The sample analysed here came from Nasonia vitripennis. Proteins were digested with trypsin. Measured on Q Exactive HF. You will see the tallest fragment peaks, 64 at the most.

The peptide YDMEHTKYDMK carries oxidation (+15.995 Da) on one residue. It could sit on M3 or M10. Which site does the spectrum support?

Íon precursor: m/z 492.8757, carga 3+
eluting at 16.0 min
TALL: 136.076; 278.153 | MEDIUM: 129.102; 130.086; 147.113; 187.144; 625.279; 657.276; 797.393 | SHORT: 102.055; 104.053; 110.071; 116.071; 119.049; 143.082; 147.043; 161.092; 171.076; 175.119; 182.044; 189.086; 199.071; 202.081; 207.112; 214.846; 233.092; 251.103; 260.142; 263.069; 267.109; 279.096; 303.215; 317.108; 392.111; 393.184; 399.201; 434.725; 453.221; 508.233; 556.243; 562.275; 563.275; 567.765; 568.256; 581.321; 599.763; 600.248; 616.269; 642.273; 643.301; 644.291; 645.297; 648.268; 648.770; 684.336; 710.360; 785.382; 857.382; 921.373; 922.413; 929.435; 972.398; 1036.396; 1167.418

The peptide is YDM[+15.9949]EHTKYDMK; the site is M3. A fit to y2 at 278.153, y4 at 556.243 and y6 at 785.382 is obtained with M3 and not with M10.

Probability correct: 0.99
Peaks accounted for:
| m/z | ion |
|---|---|
| 136.076 | immonium Y |
| 278.153 | y2 |
| 129.102 | y1-H2O |
| 147.113 | y1 |
| 657.276 | y10(2+) |
| 625.279 | y10-CH4SO(2+) |
| 130.086 | y1-NH3 |
| 251.103 | a2 |
| 599.763 | y9(2+) |
| 567.765 | y9-CH4SO(2+) |
| 279.096 | b2 |
| 110.071 | immonium H |
| 104.053 | immonium M |
| 785.382 | y6 |
| 556.243 | y4 |
| 921.373 | b7 |
| 267.109 | int(EH) |
| 648.268 | y10-H2O(2+) |
| 684.336 | y5 |
| 260.142 | y2-H2O |
| 263.069 | int(DM[+15.9949]) |
| 102.055 | immonium E |
| 392.111 | int(DM[+15.9949]E) |